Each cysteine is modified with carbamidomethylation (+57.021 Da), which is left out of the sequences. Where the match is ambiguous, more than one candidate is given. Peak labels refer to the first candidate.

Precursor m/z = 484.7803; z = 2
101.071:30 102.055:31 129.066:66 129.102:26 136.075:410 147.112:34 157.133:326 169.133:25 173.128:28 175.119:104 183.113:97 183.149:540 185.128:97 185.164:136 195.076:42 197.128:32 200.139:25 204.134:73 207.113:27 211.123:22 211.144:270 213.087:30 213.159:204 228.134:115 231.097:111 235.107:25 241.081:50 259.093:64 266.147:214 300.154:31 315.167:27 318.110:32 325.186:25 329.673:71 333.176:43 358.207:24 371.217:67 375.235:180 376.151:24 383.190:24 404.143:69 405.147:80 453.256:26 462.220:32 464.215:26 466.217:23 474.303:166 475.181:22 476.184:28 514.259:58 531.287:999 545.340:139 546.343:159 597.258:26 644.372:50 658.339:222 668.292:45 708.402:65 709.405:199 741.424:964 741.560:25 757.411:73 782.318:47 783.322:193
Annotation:
101.071 a2
129.066 b2
175.119 y1
200.139 a3
228.134 b3
266.147 y5^2
325.186 b4
371.217 y7^2
514.259 y5-NH3
531.287 y5
644.372 y6
741.424 y7
Putative peptide: GAVPIPGTTR [very likely, 95%]
Calculated monoisotopic mass: 967.5451 Da; Matched intensity: 36%; Backbone bonds with an ion: 5 of 9; Organism: Marchantia polymorpha; Neutral mass: 967.546 Da; Residues the ladder does not order: G1-A2, P6-T9
Apparently also in the isolation window: EEYAVSIR [z=2] - b2 259.093, y3 375.235, y4 474.303, y5 545.340, y6 708.402

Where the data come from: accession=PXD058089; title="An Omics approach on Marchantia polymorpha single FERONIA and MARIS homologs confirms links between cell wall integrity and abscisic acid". Species: Marchantia polymorpha. The sample: run type: fraction series; material: thallus with rhizoids; pooled conditions: Tak-1, Tak-2, Mpfer-1, Mpmri-1; extract: strong cation exchange fractionation; fraction: SCX fraction 5. The digestion used trypsin. Fragmentation: HCD; instrument: Q Exactive Plus.